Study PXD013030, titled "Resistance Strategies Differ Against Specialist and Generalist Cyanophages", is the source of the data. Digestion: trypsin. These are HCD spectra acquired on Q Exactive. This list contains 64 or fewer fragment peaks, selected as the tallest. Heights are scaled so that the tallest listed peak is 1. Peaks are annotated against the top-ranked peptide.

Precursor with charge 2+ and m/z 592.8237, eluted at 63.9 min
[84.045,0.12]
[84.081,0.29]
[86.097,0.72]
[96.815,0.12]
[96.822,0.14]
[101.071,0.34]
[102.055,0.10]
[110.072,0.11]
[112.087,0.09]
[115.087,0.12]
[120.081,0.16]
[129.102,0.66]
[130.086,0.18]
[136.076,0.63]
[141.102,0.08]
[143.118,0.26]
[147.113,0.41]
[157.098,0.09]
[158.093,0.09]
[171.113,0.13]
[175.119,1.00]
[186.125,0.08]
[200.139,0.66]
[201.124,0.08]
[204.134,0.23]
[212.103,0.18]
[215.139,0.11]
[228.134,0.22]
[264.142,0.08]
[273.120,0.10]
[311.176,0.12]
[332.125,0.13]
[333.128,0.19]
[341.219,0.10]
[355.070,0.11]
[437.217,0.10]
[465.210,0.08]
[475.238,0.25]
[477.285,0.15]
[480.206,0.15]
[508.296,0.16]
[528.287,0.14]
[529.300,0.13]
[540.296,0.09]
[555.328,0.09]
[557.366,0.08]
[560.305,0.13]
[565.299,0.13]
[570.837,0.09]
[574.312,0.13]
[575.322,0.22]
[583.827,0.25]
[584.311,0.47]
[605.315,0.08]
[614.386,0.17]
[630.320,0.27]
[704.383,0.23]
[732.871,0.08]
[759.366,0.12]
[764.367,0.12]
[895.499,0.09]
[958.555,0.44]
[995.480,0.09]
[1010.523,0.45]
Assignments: 175.119 is y1, 630.320 is y6, 759.366 is y7, 157.098 is b2, 555.328 is b5, 895.499 is b9, 1010.523 is b10, 158.093 is y1-NH3, 273.120 is y2-NH3, 129.102 is a2, 583.827 is prec-H2O 2+, 584.311 is prec-NH3 2+, 84.045 is Imm-E-H2O, 86.097 is Imm-L/I, 102.055 is Imm-E, 112.087 is Imm-R-NH3
Potential peptides:
1) VGLREPSGVDR [98%]
Formula: C49H85N17O17
Calculated mass: 1183.6309 Da
Error: +1.6 ppm
Intensity explained: 36%
Backbone bonds with an ion: 5 of 10
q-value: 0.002
Order not shown by the fragments: V1-G2, L3-R4, P6-V9